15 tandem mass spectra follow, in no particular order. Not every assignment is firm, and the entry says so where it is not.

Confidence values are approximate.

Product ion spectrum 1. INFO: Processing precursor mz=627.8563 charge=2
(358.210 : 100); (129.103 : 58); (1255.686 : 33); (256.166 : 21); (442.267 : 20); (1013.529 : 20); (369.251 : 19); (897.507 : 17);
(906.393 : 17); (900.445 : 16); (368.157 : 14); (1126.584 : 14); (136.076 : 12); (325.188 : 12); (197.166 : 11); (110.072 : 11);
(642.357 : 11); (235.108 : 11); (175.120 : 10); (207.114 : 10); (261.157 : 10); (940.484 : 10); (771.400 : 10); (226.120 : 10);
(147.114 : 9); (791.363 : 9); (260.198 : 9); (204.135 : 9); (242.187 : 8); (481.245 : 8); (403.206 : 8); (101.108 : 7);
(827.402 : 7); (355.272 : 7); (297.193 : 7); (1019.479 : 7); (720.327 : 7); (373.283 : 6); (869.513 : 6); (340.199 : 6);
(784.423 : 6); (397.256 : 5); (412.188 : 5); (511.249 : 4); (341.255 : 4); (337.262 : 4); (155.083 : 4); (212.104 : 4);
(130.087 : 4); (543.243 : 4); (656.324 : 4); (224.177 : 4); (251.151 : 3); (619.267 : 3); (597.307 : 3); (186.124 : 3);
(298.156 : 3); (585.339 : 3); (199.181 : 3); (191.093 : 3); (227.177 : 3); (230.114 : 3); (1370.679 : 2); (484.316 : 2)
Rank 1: KLIEEGGGIPGGK
Reliability: secure
Competing matches: nothing close
Explained intensity: 49%
Bond coverage: 10 of 12
Ions assigned:
101.108  a1
129.103  y1-H2O
130.087  y1-NH3
147.114  y1
186.124  y2-H2O
204.135  y2
212.104  internal PGG
224.177  b2-H2O
242.187  b2
261.157  y3
325.188  internal GGIP
337.262  b3-H2O
340.199  y4-H2O
355.272  b3
358.210  y4
484.316  b4
585.339  y7
642.357  y8
771.400  y9
784.423  b8
869.513  a9
897.507  b9
900.445  y10
1013.529  y11

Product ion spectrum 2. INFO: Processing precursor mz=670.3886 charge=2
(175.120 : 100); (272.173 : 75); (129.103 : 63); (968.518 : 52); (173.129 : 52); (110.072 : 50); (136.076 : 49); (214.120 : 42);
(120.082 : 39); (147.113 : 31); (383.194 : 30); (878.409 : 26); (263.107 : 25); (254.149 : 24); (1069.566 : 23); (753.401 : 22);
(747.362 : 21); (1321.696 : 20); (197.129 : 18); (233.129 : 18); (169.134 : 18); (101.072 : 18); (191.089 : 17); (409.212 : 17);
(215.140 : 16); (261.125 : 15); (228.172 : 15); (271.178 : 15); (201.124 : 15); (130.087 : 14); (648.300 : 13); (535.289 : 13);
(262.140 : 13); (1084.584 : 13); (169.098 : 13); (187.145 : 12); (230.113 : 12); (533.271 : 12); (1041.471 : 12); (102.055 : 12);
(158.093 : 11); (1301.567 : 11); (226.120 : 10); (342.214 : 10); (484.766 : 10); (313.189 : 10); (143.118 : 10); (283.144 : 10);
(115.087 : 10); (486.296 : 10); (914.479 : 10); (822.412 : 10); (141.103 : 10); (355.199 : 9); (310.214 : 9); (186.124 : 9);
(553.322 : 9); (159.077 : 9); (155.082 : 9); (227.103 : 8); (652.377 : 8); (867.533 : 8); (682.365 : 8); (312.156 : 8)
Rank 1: unidentified

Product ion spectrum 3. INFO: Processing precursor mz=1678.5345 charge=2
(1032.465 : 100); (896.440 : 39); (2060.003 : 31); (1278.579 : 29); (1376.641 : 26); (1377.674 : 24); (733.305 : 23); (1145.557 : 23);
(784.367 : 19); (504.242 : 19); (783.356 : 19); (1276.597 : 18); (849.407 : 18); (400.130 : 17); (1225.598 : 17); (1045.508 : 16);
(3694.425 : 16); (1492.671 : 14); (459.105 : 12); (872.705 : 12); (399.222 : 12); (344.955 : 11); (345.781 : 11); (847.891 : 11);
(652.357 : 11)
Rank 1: unassigned

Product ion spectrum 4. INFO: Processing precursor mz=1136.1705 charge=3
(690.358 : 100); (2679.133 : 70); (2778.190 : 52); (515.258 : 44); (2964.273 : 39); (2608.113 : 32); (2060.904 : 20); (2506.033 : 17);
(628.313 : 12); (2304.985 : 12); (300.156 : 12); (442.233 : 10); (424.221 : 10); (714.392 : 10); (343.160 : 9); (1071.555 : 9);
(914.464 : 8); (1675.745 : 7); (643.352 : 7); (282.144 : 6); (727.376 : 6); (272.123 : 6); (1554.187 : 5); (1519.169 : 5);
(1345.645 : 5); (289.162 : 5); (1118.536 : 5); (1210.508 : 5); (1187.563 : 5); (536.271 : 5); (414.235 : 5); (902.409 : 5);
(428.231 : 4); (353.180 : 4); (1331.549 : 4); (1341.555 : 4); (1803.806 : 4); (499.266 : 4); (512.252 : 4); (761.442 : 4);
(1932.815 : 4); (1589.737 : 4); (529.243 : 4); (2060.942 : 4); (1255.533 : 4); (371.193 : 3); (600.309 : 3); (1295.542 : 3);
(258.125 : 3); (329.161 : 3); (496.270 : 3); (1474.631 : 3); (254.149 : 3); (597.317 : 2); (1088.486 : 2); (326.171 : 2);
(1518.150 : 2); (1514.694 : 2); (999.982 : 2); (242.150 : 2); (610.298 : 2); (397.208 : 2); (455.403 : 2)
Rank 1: unknown

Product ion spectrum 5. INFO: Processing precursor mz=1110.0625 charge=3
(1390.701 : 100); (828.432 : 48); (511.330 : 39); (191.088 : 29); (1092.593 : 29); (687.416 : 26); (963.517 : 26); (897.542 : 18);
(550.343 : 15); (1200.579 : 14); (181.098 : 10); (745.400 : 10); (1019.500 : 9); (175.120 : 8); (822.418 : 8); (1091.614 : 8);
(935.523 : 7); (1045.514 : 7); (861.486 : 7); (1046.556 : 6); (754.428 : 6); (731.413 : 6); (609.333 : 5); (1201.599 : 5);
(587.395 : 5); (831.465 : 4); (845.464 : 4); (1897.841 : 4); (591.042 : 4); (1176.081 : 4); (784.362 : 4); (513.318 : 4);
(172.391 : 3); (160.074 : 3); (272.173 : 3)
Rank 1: no reliable match

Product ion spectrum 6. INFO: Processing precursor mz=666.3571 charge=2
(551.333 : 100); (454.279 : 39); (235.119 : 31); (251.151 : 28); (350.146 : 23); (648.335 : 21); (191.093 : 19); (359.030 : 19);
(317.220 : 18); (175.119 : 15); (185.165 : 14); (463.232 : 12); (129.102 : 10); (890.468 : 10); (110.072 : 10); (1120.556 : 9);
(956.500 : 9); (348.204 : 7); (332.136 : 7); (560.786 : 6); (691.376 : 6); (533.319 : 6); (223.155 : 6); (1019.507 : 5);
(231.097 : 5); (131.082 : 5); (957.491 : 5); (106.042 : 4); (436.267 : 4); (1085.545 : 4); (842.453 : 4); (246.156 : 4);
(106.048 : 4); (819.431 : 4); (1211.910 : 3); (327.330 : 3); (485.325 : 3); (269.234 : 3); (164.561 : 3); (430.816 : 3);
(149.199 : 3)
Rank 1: none found

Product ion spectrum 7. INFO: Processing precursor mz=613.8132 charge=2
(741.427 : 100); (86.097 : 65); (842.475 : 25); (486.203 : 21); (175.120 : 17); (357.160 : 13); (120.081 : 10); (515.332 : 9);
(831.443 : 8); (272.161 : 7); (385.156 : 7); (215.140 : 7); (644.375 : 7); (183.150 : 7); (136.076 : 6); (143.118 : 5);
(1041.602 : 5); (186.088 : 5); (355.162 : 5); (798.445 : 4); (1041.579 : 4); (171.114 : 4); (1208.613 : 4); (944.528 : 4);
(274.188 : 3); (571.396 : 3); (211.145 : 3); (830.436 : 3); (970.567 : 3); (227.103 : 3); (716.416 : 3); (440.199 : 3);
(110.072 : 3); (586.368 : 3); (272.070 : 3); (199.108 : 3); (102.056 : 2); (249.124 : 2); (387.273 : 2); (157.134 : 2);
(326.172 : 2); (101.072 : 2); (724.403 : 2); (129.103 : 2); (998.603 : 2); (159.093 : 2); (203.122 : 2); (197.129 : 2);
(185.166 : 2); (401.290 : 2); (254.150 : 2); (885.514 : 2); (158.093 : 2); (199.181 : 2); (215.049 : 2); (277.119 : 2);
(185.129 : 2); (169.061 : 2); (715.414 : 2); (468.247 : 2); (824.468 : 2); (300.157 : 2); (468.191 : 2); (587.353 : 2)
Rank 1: no confident match

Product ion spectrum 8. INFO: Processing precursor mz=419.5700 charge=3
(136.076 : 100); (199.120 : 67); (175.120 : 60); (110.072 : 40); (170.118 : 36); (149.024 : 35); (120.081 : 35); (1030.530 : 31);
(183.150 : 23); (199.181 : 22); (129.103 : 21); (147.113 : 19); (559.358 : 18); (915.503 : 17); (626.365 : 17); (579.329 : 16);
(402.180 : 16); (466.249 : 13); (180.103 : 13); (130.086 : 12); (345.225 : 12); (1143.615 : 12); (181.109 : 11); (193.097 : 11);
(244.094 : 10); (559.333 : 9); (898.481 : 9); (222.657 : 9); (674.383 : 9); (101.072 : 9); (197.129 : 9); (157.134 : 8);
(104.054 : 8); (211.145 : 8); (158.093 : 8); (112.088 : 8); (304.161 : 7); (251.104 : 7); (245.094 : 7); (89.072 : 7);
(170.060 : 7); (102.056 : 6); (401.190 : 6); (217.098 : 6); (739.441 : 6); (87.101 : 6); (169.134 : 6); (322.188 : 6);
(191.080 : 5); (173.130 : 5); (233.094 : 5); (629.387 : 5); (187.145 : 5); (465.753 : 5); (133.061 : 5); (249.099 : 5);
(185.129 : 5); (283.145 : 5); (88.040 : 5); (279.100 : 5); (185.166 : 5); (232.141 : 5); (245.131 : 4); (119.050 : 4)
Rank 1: LIDQLDDLRR
Reliability: probable
Competing matches: nothing close
Explained intensity: 22%
Bond coverage: 6 of 9
Ions assigned:
88.040  imm. D
101.072  imm. Q
112.088  imm. R-NH3
158.093  y1-NH3
175.120  y1
199.181  a2
222.657  y3(2+)
559.333  y4
898.481  y7-NH3
915.503  y7
1030.530  y8
1143.615  y9

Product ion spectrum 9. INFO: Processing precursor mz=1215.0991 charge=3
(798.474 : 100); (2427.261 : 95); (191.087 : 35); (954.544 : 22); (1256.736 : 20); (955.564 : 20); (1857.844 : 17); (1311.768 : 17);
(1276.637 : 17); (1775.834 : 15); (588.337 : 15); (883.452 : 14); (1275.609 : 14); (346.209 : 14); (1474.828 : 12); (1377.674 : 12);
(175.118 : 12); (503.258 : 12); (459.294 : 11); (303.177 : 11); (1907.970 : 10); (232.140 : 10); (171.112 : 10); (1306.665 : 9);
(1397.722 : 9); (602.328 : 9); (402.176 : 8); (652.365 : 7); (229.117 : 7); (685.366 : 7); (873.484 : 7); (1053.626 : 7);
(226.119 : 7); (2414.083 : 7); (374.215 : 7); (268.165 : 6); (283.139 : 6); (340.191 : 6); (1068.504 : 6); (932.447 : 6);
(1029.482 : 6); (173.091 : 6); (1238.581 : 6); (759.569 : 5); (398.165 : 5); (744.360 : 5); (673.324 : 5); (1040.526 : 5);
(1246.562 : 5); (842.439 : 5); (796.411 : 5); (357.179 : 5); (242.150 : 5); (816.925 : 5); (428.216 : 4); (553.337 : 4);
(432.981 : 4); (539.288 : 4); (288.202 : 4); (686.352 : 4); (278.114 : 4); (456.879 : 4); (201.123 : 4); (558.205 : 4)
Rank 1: not identified

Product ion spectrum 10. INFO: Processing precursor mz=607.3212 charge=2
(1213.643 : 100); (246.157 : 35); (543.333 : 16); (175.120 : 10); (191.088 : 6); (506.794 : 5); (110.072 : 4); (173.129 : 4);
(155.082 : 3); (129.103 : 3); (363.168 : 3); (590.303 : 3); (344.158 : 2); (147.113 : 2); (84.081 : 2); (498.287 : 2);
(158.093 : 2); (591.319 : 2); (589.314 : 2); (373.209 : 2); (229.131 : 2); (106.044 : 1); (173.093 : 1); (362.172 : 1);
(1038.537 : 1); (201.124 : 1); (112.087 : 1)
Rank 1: no peptide assigned

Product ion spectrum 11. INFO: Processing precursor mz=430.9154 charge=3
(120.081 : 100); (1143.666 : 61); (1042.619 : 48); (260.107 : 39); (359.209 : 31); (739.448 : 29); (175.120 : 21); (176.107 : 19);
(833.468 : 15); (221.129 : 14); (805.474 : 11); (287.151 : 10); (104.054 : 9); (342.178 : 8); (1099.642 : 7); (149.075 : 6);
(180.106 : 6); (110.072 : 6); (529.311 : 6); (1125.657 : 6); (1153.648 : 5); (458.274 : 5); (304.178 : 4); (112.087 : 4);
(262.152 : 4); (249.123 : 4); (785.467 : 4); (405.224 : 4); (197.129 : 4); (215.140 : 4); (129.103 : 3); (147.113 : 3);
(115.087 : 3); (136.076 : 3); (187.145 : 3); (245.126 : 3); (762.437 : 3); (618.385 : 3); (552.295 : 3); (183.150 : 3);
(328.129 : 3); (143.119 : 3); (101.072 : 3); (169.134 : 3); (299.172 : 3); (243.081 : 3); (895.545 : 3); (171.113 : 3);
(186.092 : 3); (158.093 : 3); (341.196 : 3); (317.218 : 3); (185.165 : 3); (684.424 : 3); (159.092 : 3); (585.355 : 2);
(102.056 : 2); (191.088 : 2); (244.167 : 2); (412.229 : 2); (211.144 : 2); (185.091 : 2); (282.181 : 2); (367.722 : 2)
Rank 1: no confident match

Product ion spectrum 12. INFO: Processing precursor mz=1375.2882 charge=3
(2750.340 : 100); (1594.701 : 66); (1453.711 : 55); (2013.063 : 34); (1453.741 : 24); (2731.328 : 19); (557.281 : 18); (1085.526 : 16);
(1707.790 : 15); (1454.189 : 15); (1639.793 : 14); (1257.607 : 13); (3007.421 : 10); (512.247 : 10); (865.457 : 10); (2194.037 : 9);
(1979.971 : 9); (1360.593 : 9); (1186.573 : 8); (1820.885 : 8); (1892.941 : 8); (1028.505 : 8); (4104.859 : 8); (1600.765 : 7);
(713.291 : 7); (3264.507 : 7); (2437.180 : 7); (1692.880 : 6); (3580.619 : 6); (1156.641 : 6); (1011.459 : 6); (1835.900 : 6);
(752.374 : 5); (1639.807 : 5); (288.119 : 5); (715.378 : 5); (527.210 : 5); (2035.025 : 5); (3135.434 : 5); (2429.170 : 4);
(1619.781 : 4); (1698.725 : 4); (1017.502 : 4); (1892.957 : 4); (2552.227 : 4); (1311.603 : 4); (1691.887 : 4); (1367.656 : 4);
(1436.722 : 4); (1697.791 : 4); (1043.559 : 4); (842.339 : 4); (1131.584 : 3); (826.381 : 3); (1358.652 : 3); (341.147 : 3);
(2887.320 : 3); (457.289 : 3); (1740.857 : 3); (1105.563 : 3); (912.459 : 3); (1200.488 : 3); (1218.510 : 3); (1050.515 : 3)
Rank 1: QQTGEWEEETPAGEDAGESLSGPVGEPVATGPTDEEGRPK
Reliability: probable
Competing matches: nothing close
Explained intensity: 36%
Bond coverage: 17 of 39
Ions assigned:
288.119  internal TGE
341.147  b3-NH3
457.289  y4
527.210  b5-NH3
713.291  b6-NH3
715.378  y6
842.339  b7-NH3
1011.459  y9-NH3
1028.505  y9
1085.526  y10
1186.573  y11
1200.488  b10-H2O
1218.510  b10
1257.607  y12
1436.722  y14-NH3
1453.711  y30(2+)
1453.741  y14
1639.793  y16
1697.791  y34(2+)
1835.900  y18
1892.941  y19
1979.971  y20
2437.180  y25
2552.227  y26
3007.421  y31
3580.619  y35

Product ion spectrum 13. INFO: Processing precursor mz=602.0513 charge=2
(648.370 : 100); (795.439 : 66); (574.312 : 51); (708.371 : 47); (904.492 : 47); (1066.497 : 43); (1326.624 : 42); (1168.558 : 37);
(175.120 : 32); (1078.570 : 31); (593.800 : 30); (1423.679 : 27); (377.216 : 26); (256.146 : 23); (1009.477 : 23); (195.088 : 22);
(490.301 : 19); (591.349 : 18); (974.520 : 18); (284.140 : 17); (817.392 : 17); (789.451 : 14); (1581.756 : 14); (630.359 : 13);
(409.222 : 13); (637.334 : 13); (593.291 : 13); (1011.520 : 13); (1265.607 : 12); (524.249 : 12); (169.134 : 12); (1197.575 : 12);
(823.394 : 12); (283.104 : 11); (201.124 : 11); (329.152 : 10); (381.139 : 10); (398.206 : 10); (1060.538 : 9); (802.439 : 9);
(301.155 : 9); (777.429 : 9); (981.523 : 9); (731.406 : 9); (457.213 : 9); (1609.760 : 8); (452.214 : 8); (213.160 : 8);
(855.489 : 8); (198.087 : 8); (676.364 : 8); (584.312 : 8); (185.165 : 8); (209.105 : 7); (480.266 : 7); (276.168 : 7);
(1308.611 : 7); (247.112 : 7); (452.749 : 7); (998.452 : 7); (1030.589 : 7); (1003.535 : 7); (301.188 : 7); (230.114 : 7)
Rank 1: none found

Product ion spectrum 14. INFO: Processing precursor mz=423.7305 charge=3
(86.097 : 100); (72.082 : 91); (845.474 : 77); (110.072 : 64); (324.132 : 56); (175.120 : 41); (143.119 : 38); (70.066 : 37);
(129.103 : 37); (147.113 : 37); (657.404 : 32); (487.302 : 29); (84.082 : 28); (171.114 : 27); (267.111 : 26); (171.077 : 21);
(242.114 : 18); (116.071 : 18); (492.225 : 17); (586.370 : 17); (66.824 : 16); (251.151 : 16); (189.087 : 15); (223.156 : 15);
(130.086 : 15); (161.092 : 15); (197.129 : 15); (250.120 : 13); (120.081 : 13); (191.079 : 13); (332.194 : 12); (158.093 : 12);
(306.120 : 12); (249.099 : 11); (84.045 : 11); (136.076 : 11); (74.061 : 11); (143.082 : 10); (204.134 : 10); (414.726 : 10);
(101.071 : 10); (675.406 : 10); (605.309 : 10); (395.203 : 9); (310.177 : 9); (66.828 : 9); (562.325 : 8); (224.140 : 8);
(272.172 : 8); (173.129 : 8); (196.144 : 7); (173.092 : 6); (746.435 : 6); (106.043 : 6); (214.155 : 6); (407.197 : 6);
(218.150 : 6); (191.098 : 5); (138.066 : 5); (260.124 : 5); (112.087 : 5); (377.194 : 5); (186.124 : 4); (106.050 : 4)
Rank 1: no peptide assigned

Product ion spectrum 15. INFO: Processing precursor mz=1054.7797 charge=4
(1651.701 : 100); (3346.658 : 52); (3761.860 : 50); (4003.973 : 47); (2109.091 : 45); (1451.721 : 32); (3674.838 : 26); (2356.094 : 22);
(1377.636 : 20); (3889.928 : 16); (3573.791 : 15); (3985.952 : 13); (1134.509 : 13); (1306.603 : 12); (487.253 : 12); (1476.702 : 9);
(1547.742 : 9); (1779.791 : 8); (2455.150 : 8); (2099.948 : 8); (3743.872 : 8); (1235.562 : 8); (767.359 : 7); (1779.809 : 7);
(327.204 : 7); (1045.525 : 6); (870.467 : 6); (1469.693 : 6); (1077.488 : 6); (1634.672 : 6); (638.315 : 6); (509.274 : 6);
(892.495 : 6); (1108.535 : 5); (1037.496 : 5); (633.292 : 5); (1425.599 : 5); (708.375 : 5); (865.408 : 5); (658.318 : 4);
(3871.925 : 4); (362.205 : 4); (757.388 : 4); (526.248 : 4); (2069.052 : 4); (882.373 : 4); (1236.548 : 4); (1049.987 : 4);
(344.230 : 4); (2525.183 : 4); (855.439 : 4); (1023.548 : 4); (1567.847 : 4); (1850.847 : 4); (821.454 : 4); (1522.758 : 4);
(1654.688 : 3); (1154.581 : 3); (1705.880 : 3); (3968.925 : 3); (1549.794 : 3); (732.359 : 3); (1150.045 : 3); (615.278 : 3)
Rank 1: LVNQSTNLPLRPEDIAVGSLTFAKPEGLEEDDEEFNTK
Reliability: secure
Competing matches: nothing close
Explained intensity: 64%
Bond coverage: 22 of 37
Ions assigned:
327.204  b3
362.205  y3
509.274  y4
638.315  y5
708.375  internal PLRPED
757.388  b7
767.359  y6
870.467  b8
882.373  y7
1049.987  y18(2+)
1150.045  y20(2+)
1377.636  y25(2+)
1425.599  y12
1634.672  y14-NH3
1651.701  y14
1779.791  y15
1850.847  y16
2356.094  y21
2455.150  y22
3346.658  y30
3573.791  y32
3674.838  y33
3743.872  y34-H2O
3761.860  y34
3871.925  y35-H2O
3889.928  y35
3968.925  b36
3985.952  y36-H2O
4003.973  y36

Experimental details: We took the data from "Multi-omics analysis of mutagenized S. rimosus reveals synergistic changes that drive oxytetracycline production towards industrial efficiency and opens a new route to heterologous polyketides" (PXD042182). The sample was prepared from Streptomyces rimosus subsp. rimosus. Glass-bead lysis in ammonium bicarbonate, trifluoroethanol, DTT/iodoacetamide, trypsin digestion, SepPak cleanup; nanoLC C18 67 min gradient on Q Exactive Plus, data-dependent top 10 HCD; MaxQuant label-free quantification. Proteolytic enzyme: trypsin. The software merged each recognised isotope cluster into one peak at charge 1.